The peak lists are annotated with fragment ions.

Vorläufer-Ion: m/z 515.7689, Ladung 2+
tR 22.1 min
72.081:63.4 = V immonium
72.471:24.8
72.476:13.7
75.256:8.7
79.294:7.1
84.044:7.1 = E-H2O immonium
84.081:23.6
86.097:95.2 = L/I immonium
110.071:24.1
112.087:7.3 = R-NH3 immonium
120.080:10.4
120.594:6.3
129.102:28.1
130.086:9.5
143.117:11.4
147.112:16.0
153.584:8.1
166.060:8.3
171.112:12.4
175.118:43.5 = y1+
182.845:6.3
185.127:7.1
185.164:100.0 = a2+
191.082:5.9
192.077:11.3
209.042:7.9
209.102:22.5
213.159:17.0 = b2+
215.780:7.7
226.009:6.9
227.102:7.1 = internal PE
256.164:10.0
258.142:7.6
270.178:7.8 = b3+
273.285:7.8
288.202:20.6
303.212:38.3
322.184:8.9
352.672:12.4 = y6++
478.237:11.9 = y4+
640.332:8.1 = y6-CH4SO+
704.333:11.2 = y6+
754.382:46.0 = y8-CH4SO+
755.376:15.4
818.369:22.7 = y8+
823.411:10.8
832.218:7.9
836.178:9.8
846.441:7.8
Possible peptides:
1) LVGGPEGM(+15.99)VR - confident, 98%
Formula: C43H75N13O14S
Calculated monoisotopic mass: 1029.5277 Da
Mass error: -4.3 ppm
Intensity explained: 52%
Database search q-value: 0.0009
Protein match: Glutathionylspermidine synthase pre-ATP-grasp-like domain-containing protein (NITMOv2_4077, A0A0K2GHR0)
Position in protein: 173-182
Protein's organism: Nitrospira moscoviensis

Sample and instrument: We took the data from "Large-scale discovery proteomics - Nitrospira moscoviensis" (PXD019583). Sample from Nitrospira moscoviensis. Experimental condition: run type: fraction series; strain: M-1; genome: NZ_CP011801.1; material: cells; medium: NOB mineral salts medium with nitrite; setting: membrane bioreactor, steady state; extract: soluble protein fraction, high pH reversed-phase fractionated; fraction: high pH fraction 4. The protease used was trypsin. Recorded on Q Exactive.